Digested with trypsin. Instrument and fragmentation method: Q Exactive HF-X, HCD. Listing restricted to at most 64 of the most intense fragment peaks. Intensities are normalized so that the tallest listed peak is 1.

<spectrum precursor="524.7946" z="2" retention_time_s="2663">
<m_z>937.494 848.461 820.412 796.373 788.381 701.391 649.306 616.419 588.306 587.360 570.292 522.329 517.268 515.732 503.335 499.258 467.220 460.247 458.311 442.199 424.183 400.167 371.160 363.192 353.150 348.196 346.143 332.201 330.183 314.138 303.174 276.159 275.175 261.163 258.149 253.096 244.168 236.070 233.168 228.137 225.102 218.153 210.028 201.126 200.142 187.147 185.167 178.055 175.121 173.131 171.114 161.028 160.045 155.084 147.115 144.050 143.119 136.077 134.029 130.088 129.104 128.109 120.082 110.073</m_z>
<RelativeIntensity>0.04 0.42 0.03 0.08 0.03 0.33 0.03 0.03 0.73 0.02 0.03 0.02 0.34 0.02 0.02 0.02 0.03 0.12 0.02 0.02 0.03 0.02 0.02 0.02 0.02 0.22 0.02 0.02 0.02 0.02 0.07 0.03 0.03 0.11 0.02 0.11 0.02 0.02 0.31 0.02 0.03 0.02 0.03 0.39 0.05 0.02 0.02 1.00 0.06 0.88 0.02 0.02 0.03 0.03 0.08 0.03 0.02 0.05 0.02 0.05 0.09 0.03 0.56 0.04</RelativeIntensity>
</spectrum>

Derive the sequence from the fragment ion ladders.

The neutral mass calculated from the precursor m/z 524.7946 and charge 2+ is 1047.575 Da.

The y ions, taken from the C-terminus, build up from water plus a proton (19.018):
y1 147.115: +128.097 = K
y2 276.159: +129.044 = E
y3 363.192: +87.033 = S
y4 460.247: +97.055 = P
y5 517.268: +57.021 = G
y6 588.306: +71.038 = A
y7 701.391: +113.085 = L/I
y8 848.461: +147.070 = F
End of the y ladder to MH+: 200.12 = a gap (could be L/I + S, or T + V, in either order)

b series (read from the N-terminus; start 1.007, a proton):
b2 201.126: +200.119 = a gap (could be L/I + S, or T + V, in either order)
b3 348.196: +147.070 = F

Reading, N- to C-terminus: {200.119}FLAGPSEK (unresolved stretches are given as masses). L is written for L/I.

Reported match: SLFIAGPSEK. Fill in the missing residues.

SL accounts for the 200.119 gap (calc. 200.116).
Calculated mass 1047.560 Da; observed 1047.575 Da.

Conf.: 99%
Annotation:
* 173.131 = a2
* 588.306 = y6
* 120.082 = immonium F
* 848.461 = y8
* 201.126 = b2
* 517.268 = y5
* 701.391 = y7
* 233.168 = internal-LF-CO
* 348.196 = b3
* 460.247 = y4
* 261.163 = internal-LF
* 129.104 = y1-H2O
* 147.115 = y1
* 130.088 = y1-NH3
* 276.159 = y2
* 155.084 = internal-GP
* 570.292 = y6-H2O
* 499.258 = y5-H2O
* 371.160 = internal-GPSE
* 363.192 = y3
* 314.138 = internal-PSE
* 330.183 = b3-H2O
* 258.149 = y2-H2O
* 332.201 = internal-FIA